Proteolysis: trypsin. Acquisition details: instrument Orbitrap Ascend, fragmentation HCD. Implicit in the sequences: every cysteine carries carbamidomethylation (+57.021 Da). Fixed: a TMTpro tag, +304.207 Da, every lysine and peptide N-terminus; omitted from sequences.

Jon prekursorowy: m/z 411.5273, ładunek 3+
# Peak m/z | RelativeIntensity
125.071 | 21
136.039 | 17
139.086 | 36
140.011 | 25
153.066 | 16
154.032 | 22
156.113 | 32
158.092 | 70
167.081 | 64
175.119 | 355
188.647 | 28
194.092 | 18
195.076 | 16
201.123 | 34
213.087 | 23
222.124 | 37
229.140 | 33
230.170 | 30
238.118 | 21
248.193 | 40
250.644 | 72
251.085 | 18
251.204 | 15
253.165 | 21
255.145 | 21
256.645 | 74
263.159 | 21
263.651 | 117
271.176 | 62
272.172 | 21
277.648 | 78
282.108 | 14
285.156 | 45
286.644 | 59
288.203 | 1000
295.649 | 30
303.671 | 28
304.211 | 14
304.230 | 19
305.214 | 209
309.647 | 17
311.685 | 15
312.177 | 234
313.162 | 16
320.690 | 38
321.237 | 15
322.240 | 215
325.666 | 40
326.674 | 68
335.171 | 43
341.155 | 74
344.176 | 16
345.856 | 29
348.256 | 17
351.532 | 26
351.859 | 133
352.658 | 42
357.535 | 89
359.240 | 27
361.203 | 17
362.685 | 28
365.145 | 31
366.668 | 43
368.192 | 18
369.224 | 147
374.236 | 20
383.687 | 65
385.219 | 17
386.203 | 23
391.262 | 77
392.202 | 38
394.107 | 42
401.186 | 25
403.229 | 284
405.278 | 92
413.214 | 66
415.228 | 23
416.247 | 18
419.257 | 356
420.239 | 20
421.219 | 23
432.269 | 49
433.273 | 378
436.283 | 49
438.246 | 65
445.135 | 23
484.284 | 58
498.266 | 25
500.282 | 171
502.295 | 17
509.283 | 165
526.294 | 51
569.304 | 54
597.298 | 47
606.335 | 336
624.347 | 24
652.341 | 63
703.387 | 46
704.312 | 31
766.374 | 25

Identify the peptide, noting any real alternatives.
NM[Oxidation]S[Phospho]PDLR
Confidence in the match: very strong, 99%
Close rivals: n/a

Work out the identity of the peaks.
y1-NH3 = 158.092, y1 = 175.119, y4++ = 250.644, y2-NH3 = 271.176, y5-H3PO4++ = 285.156, y2 = 288.203, whole tag = 305.214, y3-H2O = 385.219, y3-NH3 = 386.203, a1 = 391.262, y3 = 403.229, b1 = 419.257, y4 = 500.282, b2-CH4SO = 502.295, y5-H3PO4 = 569.304